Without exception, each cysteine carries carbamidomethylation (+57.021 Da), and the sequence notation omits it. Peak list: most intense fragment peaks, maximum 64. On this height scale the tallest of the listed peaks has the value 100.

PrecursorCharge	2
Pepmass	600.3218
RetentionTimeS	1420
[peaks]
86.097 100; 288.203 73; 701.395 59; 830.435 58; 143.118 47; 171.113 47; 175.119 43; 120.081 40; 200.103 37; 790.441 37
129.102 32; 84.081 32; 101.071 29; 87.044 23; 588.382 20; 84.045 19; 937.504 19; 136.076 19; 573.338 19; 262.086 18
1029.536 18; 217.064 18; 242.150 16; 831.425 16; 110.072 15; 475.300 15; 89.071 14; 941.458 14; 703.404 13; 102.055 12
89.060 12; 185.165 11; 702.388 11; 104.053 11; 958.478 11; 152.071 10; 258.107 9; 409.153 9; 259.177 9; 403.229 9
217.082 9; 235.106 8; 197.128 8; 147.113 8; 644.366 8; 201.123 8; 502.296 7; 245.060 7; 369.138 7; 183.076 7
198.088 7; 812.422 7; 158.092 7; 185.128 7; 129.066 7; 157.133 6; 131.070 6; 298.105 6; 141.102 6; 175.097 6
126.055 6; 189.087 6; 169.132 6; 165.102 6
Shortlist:
* GLAQEGAAVDLR (secure)
Modified residues: none
Chemical formula: C50H86N16O18
Calculated monoisotopic mass: 1198.6306 Da
Mass error: -1.3 ppm
Organism: Pseudoramibacter alactolyticus
Measured neutral mass: 1198.629 Da
Residues whose order the peaks leave open: G1-L2
Peak assignments:
  175.119 y1 +R
  288.203 y2 +L
  403.229 y3 +D
  502.296 y4 +V
  573.338 y5 +A
  644.366 y6 +A
  701.395 y7 +G
  830.435 y8 +E
  1029.536 y10 +AQ
  171.113 b2 +GL
  242.150 b3 +A
  158.092 y1-NH3
  812.422 y8-H2O
  941.458 y9-NH3
  143.118 a2
  129.066 int GA
  157.133 int LA-CO
  185.128 int LA
  200.103 int AQ
  258.107 int QE
  84.045 imm. E-H2O
  86.097 imm. L/I
  101.071 imm. Q
  102.055 imm. E

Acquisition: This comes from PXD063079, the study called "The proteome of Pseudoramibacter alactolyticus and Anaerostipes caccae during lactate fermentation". Species listed for the study: Anaerostipes caccae and Pseudoramibacter alactolyticus. Recorded for this sample: material: cells; time: mid-exponential phase. Peptides were generated by digestion with trypsin. MS instrument: Q Exactive | fragmentation: HCD.